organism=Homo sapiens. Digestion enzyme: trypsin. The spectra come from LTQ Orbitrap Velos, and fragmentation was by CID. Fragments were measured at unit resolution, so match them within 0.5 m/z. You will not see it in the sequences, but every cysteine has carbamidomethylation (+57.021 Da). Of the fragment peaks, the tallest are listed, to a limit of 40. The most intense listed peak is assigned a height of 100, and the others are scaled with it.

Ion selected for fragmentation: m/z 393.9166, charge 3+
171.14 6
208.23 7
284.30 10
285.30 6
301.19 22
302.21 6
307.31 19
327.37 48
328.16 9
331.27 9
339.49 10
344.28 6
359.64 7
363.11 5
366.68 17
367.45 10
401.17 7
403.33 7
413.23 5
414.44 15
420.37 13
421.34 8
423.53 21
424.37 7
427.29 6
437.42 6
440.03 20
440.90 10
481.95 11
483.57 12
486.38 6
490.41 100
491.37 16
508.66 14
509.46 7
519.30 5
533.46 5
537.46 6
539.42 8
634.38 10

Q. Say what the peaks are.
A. 208.23 y(2), 301.19 b(2), 307.31 y(3), 331.27 b(5)^2+, 403.33 y(4)-NH3, 420.37 y(4), 437.42 b(7)^2+, 634.38 y(6)

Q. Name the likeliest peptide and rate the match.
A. YHLK[Label:2H(4)]DVIVGK[Label:2H(4)]
Reliability: secure

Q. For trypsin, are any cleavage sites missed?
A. None.

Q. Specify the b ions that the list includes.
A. b2, b5 and b7.